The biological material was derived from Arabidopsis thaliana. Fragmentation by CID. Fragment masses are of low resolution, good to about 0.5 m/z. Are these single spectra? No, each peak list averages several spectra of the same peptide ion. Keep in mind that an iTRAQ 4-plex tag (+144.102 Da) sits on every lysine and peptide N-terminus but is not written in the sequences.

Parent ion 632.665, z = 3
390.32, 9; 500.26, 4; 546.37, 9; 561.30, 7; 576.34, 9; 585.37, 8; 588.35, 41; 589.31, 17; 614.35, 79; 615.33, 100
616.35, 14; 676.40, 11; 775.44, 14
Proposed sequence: ETSTIVGDGSTQDAVK
How sure: very likely
Molecular formula: C73[13C]6H134N20[15N]2O31; Monoisotopic mass: 1894.9727 Da; Explained intensity: 19%; Order not fixed by the main ion series: E1-I5, G7-S10, T11-Q12, D13-A14, V15-K16
Identified fragments: y2 = 390.32, b10 2+ = 546.37, y10 2+ = 561.30, y4 = 576.34, b5 = 676.40, b6 = 775.44